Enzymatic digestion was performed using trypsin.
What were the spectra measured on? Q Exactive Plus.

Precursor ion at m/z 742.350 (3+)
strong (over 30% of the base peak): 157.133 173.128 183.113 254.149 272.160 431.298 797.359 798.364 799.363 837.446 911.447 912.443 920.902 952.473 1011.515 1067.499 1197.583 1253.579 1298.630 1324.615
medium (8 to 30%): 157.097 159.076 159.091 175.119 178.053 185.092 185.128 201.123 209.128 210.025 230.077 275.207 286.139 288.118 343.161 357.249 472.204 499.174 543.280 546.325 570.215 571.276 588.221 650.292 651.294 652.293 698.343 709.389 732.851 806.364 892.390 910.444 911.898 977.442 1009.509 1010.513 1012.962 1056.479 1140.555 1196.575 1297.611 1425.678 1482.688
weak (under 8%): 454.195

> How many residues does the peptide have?
The peptide is 22 residues long.

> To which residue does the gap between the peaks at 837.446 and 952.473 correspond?
The match is aspartate (D): gap 115.027, residue mass 115.027.

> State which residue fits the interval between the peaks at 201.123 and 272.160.
The observed gap, 71.037, agrees with the residue mass of alanine (A), 71.037.

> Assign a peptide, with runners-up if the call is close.
LSAIGGDEGTAWDDGAYDGVKK [99%]

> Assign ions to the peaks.
mz,ion
254.149,b3-H2O
920.902,y18 2+
183.113,b2-H2O
1253.579,y11
1067.499,y10
272.160,b3
837.446,y8
1324.615,y12
431.298,y4
157.133,int AI-CO
173.128,a2
797.359,y15-H2O 2+
952.473,y9
201.123,b2
157.097,int GV
977.442,y19 2+
159.091,imm. W
709.389,y6
275.207,y2
357.249,y3-NH3
1482.688,y14
1012.962,y20 2+
911.898,y18-H2O 2+
892.390,y17 2+
230.077,int GGD
546.325,y5
1056.479,y21 2+
806.364,y15 2+
185.128,int AI
288.118,int EGT
159.076,int SA
Probably mixed in: SPTGEVIFGGETMR, charge 2, m/z 740.86; its peaks: y1 175.119, b2 185.092, b3 286.139, b4 343.161, b5 472.204, y6 650.292, y8 910.444, y9 1009.509